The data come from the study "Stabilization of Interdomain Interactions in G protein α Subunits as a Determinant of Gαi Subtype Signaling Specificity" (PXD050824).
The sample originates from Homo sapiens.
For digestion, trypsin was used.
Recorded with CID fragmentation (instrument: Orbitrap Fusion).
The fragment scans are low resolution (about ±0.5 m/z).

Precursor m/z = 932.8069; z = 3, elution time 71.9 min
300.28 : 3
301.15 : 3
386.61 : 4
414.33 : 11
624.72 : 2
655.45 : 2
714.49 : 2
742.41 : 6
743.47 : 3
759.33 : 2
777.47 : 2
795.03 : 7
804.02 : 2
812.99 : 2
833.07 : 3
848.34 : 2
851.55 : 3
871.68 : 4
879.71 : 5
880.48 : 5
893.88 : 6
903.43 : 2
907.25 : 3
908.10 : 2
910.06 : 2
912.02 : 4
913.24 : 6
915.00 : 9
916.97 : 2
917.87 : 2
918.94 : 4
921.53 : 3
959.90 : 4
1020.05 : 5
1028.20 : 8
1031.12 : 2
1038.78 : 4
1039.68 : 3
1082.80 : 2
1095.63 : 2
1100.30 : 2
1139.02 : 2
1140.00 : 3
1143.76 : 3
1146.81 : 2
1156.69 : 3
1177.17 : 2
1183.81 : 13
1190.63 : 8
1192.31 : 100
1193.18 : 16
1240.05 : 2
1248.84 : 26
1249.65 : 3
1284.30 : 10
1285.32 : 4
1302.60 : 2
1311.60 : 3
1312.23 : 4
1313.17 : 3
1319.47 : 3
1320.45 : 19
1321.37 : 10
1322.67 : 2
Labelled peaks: y7 at 777.47, y11 at 1190.63, y16++ at 851.55, y20++ at 1028.20, y23++ at 1143.76, y24++ at 1192.31, y25++ at 1248.84, b1 at 301.15, b2 at 414.33, b5 at 655.45, b6 at 742.41, b15++ at 804.02, b6 iso1 at 743.47
Top candidate: [TMT6plex]-ALPSGSPAQGPSGNRPQSTGLSC[Carbamidomethyl]QGR
Estimated confidence: high, 99%
Modified residues: a TMT 6/10/11-plex tag on the N-terminus and carbamidomethylation on C23; Molecular formula: C111[13C]4H191N38[15N]O40S; Calculated mass: 2795.3936 Da; Error: +1.9 ppm; Intensity explained: 45%; Organism: Homo sapiens; Precursor neutral mass: 2795.399 Da; Residues whose order the peaks leave open: S4-G5, P7-G10, P11-R15, P16-T19, G20-R26